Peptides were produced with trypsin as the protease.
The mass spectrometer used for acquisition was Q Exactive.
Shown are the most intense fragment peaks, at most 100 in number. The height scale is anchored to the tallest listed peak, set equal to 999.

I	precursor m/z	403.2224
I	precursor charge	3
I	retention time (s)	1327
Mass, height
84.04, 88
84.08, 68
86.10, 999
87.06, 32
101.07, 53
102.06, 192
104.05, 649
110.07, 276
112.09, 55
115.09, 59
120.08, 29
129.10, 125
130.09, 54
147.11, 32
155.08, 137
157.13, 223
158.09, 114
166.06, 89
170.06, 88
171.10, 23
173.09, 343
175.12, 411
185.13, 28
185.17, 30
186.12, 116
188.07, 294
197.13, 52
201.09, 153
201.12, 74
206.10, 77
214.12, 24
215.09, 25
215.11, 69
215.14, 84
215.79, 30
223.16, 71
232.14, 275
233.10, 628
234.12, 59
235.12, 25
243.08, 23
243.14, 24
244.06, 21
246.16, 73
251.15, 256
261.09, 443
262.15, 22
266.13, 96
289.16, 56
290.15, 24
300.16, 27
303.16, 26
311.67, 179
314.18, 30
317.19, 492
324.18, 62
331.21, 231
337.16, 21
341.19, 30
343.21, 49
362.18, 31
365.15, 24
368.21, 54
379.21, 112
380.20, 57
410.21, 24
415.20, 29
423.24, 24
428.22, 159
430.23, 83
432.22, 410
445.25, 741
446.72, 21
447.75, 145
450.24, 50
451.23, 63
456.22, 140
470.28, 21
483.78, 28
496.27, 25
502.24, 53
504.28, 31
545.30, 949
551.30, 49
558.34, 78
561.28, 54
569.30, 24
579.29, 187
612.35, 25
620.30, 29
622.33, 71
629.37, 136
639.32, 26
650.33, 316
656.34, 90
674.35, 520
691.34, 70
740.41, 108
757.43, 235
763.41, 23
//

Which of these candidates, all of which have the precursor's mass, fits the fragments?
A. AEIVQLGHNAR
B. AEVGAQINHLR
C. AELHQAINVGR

Select C (AELHQAINVGR). Matched b and y ions by option: 5 for A, 3 for B and 14 for C.

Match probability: 0.99
Identified fragments:
- 175.12: y1
- 232.14: y2
- 331.21: y3
- 445.25: y4
- 558.34: y5
- 629.37: y6
- 757.43: y7
- 447.75: y8²⁺
- 201.09: b2
- 451.23: b4
- 579.29: b5
- 290.15: b5²⁺
- 650.33: b6
- 763.41: b7
- 158.09: y1-NH3
- 215.11: y2-NH3
- 314.18: y3-NH3
- 428.22: y4-NH3
- 612.35: y6-NH3
- 740.41: y7-NH3
- 561.28: b5-H2O
- 430.23: b8-H2O²⁺
- 173.09: a2
- 423.24: a4
- 551.30: a5
- 622.33: a6
- 337.16: internal HQA
- 362.18: internal ELH-H2O
- 379.21: internal LHQ
- 380.20: internal ELH
- 450.24: internal LHQA
- 84.04: immonium E-H2O
- 86.10: immonium L/I
- 87.06: immonium N
- 101.07: immonium Q
- 102.06: immonium E
- 110.07: immonium H
- 112.09: immonium R-NH3